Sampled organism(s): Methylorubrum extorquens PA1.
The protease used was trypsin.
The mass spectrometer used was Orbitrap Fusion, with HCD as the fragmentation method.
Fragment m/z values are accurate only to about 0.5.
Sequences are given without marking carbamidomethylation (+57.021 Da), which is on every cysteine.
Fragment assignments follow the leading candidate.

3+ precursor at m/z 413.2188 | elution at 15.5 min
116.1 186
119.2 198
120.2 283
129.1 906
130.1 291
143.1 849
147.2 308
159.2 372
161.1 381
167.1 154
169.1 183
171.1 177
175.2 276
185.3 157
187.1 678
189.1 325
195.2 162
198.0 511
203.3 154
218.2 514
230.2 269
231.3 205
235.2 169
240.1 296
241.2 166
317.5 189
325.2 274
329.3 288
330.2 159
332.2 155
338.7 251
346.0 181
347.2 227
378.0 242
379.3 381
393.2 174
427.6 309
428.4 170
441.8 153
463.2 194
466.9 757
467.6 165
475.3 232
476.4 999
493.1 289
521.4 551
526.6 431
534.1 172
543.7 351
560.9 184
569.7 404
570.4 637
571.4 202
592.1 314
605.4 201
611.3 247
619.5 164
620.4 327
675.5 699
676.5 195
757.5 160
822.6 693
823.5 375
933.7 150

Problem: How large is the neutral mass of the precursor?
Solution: With 1.00728 as the proton mass, (m/z − 1.00728) × 3 = 1236.635 Da.

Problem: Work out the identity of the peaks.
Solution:
147.2: y1 +K
218.2: y2 +A
347.2: y3 +E
475.3: y4 +K
675.5: y6 +AE
822.6: y7 +F
526.6: y9++ +TQ
569.7: y10++ +S
187.1: b2 +VS
129.1: y1-H2O
560.9: y10-H2O++
159.2: a2
329.3: y6-H2O++ or y3-H2O
120.2: F immonium
676.5: y6 iso1
823.5: y7 iso1

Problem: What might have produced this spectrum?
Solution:
1) VSTQFAEKEAK 0.99